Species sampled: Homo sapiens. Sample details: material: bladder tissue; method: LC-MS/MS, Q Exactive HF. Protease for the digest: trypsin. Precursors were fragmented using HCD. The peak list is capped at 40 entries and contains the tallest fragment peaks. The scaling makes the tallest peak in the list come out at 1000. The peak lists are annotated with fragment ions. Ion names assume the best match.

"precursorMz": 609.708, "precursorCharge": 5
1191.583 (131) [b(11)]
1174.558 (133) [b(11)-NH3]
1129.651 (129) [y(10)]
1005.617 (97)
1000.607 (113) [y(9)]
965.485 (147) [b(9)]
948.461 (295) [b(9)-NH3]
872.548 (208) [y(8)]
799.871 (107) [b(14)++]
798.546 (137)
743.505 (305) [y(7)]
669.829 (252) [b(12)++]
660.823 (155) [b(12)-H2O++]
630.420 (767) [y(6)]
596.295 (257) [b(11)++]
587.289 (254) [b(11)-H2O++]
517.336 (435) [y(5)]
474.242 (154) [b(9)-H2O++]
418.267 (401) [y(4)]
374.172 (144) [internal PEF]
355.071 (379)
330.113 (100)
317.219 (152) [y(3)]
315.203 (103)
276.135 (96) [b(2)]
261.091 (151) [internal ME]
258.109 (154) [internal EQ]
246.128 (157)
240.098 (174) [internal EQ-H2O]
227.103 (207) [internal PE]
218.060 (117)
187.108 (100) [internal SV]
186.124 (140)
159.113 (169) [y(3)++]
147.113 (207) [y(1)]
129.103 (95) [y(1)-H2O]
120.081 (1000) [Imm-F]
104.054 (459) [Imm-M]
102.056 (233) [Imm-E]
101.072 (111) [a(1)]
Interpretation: QFAPIHAEAPEFMEMSVEQEILVTGIK
Probability: 0.99
Lower-ranked matches: n/a
Elemental formula: C137H214N32O42S2
Protein match: ATP synthase F(1) complex subunit beta, mitochondrial (ATP5F1B, P06576)
Protein's organism: Homo sapiens